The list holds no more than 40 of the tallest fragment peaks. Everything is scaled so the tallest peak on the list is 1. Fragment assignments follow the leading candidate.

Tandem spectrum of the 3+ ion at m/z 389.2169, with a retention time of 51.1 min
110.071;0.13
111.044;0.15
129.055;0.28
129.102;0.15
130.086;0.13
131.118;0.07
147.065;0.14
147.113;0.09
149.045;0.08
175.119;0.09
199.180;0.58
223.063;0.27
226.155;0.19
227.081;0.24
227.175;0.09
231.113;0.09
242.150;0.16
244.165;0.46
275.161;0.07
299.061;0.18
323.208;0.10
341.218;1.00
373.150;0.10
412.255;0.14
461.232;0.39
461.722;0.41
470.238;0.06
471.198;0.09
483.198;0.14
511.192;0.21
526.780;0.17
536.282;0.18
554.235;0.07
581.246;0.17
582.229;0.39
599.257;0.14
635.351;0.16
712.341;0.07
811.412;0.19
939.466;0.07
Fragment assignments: 147.113: y1 | 244.165: y2 | 341.218: y3 | 412.255: y4 | 275.161: y5^2 | 811.412: y7 | 939.466: y8 | 470.238: y8^2 | 526.780: y9^2 | 227.175: b2 | 129.102: y1-H2O | 130.086: y1-NH3 | 226.155: y2-H2O | 323.208: y3-H2O | 461.232: y8-H2O^2 | 461.722: y8-NH3^2 | 199.180: a2 | 242.150: internal IQ | 471.198: internal FDHA | 110.071: immonium H
Best hit: IIQFDHAPPK [99%]
Modifications: none | Chemical formula: C55H84N14O14 | Theoretical neutral mass: 1164.6291 Da | Mass error: -0.2 ppm | Protein: Serine/threonine-protein phosphatase (CHLRE_09g391023v5, A0A2K3DE67) | Protein's organism: Chlamydomonas reinhardtii | Observed mass: 1164.629 Da

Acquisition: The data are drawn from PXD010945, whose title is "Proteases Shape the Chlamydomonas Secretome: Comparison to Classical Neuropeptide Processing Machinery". Sample organism: Chlamydomonas reinhardtii. Protein digestion was performed with trypsin. Data acquired on Orbitrap Fusion.